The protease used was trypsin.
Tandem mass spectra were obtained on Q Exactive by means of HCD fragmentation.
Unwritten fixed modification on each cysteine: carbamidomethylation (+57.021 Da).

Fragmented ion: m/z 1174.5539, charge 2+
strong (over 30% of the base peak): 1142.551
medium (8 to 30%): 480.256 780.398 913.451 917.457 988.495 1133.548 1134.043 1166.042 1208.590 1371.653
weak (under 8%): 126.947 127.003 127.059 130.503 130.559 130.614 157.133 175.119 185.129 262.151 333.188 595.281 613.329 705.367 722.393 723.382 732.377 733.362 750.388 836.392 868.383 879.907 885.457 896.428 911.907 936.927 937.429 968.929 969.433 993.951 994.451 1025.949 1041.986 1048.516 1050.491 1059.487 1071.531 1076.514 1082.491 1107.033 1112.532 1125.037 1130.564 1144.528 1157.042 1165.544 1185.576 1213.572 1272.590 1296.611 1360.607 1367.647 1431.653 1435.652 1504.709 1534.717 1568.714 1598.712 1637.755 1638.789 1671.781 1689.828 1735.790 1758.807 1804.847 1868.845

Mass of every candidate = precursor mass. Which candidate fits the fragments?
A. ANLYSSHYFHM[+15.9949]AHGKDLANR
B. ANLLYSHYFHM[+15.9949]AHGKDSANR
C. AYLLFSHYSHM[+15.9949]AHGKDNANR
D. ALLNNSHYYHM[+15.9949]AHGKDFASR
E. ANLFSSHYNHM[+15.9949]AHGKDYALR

Answer: D
Match counts for b and y ions: 1 for A, 2 for B, 1 for C, 27 for D and 1 for E.

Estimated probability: 99%
What each peak is: 175.119 -> y1+, 262.151 -> y2+, 333.188 -> y3+, 480.256 -> y4+, 595.281 -> y5+, 723.382 -> y6+, 780.398 -> y7+, 917.457 -> y8+, 988.495 -> y9+, 1272.590 -> y11+, 1435.652 -> y12+, 1598.712 -> y13+, 868.383 -> y14++, 911.907 -> y15++, 968.929 -> y16++, 1025.949 -> y17++, 1082.491 -> y18++, 185.129 -> b2+, 613.329 -> b6+, 750.388 -> b7+, 913.451 -> b8+, 1076.514 -> b9+, 1213.572 -> b10+, 1360.607 -> b11+, 1431.653 -> b12+, 1568.714 -> b13+, 1868.845 -> b16+, 705.367 -> y6-H2O+, 1071.531 -> y10-CH4SO+, 1208.590 -> y11-CH4SO+, 1371.653 -> y12-CH4SO+, 1534.717 -> y13-CH4SO+, 1671.781 -> y14-CH4SO+, 836.392 -> y14-CH4SO++, 1758.807 -> y15-CH4SO+, 879.907 -> y15-CH4SO++, 936.927 -> y16-CH4SO++, 993.951 -> y17-CH4SO++, 1050.491 -> y18-CH4SO++, 732.377 -> b7-H2O+, 733.362 -> b7-NH3+, 896.428 -> b8-NH3+, 1059.487 -> b9-NH3+, 1296.611 -> b11-CH4SO+, 1367.647 -> b12-CH4SO+, 1504.709 -> b13-CH4SO+, 1689.828 -> b15-CH4SO+, 1804.847 -> b16-CH4SO+, 157.133 -> a2+, 722.393 -> a7+, 885.457 -> a8+, 1048.516 -> a9+, 1185.576 -> a10+, 1142.551 -> prec-CH4SO++, 1165.544 -> prec-H2O++, 1166.042 -> prec-NH3++, 937.429 -> y16-CH4SO++ 13C, 969.433 -> y16++ 13C, 994.451 -> y17-CH4SO++ 13C